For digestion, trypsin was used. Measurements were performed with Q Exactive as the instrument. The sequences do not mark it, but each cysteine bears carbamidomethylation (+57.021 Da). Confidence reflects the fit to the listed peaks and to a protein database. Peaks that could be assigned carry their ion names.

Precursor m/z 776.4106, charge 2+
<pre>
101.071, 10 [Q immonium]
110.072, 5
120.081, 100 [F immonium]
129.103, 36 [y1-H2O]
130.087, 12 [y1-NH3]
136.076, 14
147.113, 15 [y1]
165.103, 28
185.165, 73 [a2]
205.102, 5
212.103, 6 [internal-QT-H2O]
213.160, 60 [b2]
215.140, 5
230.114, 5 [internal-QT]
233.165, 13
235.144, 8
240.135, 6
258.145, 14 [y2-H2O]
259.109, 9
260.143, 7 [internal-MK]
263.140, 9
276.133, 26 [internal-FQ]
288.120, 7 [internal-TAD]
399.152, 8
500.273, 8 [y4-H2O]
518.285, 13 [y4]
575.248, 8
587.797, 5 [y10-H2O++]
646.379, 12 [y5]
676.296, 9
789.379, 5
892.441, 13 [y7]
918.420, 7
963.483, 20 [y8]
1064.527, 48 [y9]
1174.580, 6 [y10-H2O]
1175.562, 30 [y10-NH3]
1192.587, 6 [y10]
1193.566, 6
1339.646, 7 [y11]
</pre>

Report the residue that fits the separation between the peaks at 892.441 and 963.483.
The observed gap, 71.042, agrees with the residue mass of alanine (A), 71.037.

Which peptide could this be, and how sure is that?
VLFQTADMKELEK
Confidence: 99%